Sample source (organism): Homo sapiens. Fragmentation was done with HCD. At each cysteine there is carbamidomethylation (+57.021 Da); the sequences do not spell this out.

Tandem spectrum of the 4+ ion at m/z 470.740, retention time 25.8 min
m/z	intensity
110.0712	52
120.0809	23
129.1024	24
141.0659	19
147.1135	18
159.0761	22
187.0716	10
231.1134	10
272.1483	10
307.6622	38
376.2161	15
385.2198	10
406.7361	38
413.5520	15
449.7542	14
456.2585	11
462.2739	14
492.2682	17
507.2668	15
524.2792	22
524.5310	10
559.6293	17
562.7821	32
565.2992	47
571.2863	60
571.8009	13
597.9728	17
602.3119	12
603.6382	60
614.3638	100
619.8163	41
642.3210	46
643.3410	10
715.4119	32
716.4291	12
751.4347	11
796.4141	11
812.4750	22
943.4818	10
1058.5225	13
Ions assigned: 147.1135 -> y1+, 614.3638 -> y5+, 751.4347 -> y6+, 376.2161 -> y6++, 449.7542 -> y7++, 507.2668 -> y8++, 619.8163 -> y10++, 413.5520 -> y10+++, 565.2992 -> y14+++, 603.6382 -> y15+++, 187.0716 -> b2+, 456.2585 -> b4+, 571.2863 -> b5+, 642.3210 -> b6+, 129.1024 -> y1-H2O+, 562.7821 -> y9-NH3++, 159.0761 -> a2+, 385.2198 -> int DIR, 110.0712 -> immonium H, 120.0809 -> immonium F
Plausible peptides:
- ADIRDAPQDFHPDRVK: 0.99
Intensity explained: 64%
Cleavages seen: 10 of 15
Protein match: Filamin-A (FLNA, P21333)
Precursor neutral mass: 1878.931 Da
Order taken from the database: I3-R4, P7-Q8, P12-V15